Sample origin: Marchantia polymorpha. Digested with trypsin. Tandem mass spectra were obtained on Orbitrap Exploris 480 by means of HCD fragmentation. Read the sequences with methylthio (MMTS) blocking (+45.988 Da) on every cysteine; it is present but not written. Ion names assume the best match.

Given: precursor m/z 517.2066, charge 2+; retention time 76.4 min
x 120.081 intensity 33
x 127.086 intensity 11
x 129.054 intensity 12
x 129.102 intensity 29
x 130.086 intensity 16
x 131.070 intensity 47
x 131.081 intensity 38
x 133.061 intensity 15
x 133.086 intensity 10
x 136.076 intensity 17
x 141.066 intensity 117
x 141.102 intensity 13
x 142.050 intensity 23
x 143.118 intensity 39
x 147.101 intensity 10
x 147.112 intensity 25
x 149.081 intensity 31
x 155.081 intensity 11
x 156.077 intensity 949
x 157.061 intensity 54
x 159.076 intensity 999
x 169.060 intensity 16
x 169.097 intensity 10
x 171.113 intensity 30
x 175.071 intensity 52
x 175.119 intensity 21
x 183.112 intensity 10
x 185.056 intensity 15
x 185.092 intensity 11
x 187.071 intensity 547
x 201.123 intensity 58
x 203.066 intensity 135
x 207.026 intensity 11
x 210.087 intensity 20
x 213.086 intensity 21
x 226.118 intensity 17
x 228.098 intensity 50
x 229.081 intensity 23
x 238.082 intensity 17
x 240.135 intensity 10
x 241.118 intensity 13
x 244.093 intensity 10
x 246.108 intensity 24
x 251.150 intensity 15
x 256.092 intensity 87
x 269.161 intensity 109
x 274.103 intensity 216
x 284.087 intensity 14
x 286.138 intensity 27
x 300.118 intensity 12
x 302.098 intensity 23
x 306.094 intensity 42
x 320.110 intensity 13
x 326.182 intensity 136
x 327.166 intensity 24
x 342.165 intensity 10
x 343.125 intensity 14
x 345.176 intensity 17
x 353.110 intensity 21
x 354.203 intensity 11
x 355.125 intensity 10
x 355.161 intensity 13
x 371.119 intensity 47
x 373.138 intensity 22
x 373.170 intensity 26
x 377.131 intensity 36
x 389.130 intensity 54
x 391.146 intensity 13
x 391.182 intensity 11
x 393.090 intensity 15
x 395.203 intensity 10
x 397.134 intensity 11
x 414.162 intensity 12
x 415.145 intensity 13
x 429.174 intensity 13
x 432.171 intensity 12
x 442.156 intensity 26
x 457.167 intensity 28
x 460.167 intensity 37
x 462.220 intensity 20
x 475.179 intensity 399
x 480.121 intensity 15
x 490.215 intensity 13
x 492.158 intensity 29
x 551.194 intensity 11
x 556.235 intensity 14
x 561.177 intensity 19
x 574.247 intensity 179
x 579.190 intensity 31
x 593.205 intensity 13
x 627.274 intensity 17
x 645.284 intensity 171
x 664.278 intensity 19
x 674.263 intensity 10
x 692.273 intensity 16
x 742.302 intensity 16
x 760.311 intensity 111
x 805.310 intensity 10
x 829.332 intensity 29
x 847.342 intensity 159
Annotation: 143.118 is int AV-CO, 156.077 is y1+, 159.076 is a2+, 169.060 is b2-H2O+, 171.113 is int AV, 175.071 is int SD-CO, 185.056 is int SD-H2O, 187.071 is b2+, 203.066 is int SD, 207.026 is int CG, 246.108 is a3+, 251.150 is y2-H2O+, 256.092 is b3-H2O+, 269.161 is y2+, 274.103 is b3+, 286.138 is int DAV, 306.094 is int VCG, 320.110 is int AVC, 326.182 is y3+, 371.119 is b4-H2O+, 373.170 is int SDAV, 377.131 is int AVCG, 389.130 is b4+, 432.171 is a5+, 442.156 is b5-H2O+, 457.167 is y4-H2O+, 460.167 is b5+, 475.179 is y4+, 574.247 is y5+, 645.284 is y6+, 742.302 is y7-H2O+, 760.311 is y7+, 829.332 is y8-H2O+, 847.342 is y8+
Peptide: DASDAVCGLH
Chance of being right: 99%
Could also be: none
PTMs: only the fixed ones
Elemental formula: C40H64N12O16S2
Calculated monoisotopic mass: 1032.4005 Da
Error: -1.8 ppm
Intensity explained: 78%
Bond coverage: 8 of 9
Organism: Marchantia polymorpha
Neutral mass: 1032.399 Da
Stretches of unproven order: D1-A2